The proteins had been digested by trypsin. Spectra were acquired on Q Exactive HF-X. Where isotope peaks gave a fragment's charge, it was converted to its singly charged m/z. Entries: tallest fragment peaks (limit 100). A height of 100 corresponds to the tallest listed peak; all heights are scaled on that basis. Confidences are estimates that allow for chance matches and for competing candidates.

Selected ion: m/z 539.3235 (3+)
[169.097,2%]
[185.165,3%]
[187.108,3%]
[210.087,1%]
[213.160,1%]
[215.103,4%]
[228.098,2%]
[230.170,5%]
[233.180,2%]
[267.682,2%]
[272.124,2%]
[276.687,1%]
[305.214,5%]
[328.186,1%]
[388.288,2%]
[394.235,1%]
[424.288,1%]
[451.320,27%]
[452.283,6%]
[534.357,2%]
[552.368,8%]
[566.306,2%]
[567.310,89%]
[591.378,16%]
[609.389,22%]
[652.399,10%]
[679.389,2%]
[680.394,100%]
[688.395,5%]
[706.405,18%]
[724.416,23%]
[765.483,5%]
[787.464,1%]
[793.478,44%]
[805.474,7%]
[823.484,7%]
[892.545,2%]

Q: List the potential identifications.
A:
#1 (+304.21)-FDIIVDGTK(+304.21)	99%

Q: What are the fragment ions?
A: {"internal IV-28": 185.165, "internal VD-28": 187.108, "internal IV": 213.160, "internal VD": 215.103, "y2-18(2+)": 267.682, "internal VDG": 272.124, "y2(2+)": 276.687, "whole tag": 305.214, "internal IVD": 328.186, "a1": 424.288, "y1": 451.320, "b1": 452.283, "y2-18": 534.357, "y2": 552.368, "b2": 567.310, "y3-18": 591.378, "y3": 609.389, "a3": 652.399, "b3": 680.394, "y4-18": 706.405, "y4": 724.416, "a4": 765.483, "b4": 793.478, "y5-18": 805.474, "y5": 823.484, "b5": 892.545}

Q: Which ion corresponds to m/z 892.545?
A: The annotation at m/z 892.545 is b5, which stands for the first 5 residues (FDIIV), charge 1+.

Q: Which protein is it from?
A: Titin (TTN, A0A9F5I8Y1), residues 10822 to 10830.

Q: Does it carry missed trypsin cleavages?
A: None present.

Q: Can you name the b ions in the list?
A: b1, b2, b3, b4 and b5.